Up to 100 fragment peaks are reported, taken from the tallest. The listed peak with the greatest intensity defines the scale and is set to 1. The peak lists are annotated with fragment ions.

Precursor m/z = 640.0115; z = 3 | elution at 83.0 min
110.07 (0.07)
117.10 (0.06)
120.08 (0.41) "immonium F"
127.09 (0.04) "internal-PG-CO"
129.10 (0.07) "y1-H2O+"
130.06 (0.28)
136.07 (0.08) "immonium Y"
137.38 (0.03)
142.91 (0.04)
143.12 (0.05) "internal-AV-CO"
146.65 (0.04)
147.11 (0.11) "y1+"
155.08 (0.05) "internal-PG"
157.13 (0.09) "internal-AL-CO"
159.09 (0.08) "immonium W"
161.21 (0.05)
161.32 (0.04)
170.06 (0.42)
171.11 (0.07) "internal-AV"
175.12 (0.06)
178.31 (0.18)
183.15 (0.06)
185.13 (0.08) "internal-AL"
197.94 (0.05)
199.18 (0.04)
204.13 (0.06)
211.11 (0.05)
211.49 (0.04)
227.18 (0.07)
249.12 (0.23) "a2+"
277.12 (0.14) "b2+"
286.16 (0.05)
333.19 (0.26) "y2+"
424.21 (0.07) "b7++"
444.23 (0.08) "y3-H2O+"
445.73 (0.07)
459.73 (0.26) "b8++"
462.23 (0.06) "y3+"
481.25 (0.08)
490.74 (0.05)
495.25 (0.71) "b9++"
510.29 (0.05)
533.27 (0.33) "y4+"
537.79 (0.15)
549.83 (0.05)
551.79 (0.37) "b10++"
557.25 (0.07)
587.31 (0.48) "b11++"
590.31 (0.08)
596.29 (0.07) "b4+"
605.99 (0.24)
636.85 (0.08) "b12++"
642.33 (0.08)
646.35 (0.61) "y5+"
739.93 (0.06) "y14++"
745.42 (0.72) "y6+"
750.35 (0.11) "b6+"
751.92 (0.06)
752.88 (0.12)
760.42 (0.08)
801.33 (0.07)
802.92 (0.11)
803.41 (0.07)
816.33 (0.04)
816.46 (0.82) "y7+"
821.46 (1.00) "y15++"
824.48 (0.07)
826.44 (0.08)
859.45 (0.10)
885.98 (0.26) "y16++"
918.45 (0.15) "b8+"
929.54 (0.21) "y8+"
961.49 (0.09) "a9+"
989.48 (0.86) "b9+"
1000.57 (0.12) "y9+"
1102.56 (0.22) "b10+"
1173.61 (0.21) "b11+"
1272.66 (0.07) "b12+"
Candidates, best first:
* FEYRPGPAALAVIAEWK (confidence 99%)
PTMs: none
Theoretical neutral mass: 1917.0149 Da
Error: -1.1 ppm
Backbone bonds with an ion: 15 of 16
From protein: BY PROTMAP: gi|647401031|emb|CDR46961.1| RHTO0S13e04104g1_1 [Rhodosporidium toruloides] (FGENESH: predicted gene_18.59, A0A0K3CS35)
Residues: 120-136
Protein's organism: Rhodotorula toruloides
Neutral mass: 1917.013 Da

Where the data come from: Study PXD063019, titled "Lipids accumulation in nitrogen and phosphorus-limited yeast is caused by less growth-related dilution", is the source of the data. Species listed for the study: Yarrowia lipolytica and Rhodotorula toruloides. Experimental condition: strain: IFO0880; material: cells; method: label-free data-dependent acquisition, Orbitrap Fusion Lumos. The enzyme used for digestion was trypsin. Fragmentation used: HCD.